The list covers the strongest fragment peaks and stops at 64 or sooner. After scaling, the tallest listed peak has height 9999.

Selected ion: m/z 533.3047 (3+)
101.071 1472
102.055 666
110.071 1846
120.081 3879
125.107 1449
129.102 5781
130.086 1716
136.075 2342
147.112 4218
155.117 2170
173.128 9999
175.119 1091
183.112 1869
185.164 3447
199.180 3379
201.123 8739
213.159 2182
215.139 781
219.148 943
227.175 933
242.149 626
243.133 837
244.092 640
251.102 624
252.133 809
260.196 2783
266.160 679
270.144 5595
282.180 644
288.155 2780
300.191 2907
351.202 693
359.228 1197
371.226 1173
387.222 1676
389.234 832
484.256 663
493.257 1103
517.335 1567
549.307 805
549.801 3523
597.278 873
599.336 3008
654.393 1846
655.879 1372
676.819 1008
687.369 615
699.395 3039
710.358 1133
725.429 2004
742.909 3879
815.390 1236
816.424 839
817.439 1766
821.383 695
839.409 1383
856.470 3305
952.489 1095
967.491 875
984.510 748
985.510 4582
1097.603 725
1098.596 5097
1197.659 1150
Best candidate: LSSLVIQ[+0.9840]MAHKEIK (confidence 0.99)
Formula: C71H124N18O21S
Error: +0.8 ppm
Stretches of unproven order: K11-E12
Assigned peaks: 173.128 (a2); 201.123 (b2); 129.102 (y1-H2O); 270.144 (b3-H2O); 1098.596 (y9); 985.510 (y8); 147.112 (y1); 742.909 (y13++); 549.801 (y9++); 185.164 (int(LV-CO)); 856.470 (y7); 699.395 (y12++); 599.336 (y10++); 300.191 (int(SLV)); 260.196 (y2); 288.155 (b3); 213.159 (int(LV)); 725.429 (y6); 183.112 (b2-H2O); 110.071 (immonium H); 654.393 (y5); 130.086 (y1-NH3); 387.222 (int(SSLV)); 517.335 (y4); 655.879 (y11++); 371.226 (y3-H2O); 1197.659 (y10); 493.257 (y8++); 967.491 (y8-H2O); 243.133 (int(IQ[+0.9840])); 215.139 (int(IQ[+0.9840]-CO)); 266.160 (int(HK)); 102.055 (immonium E); 484.256 (y8-H2O++); 282.180 (int(SLV-H2O))

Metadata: Sample source (organism): Homo sapiens. Sample details: material: ejaculated spermatozoa. For digestion, trypsin was used. Dissociation method: HCD.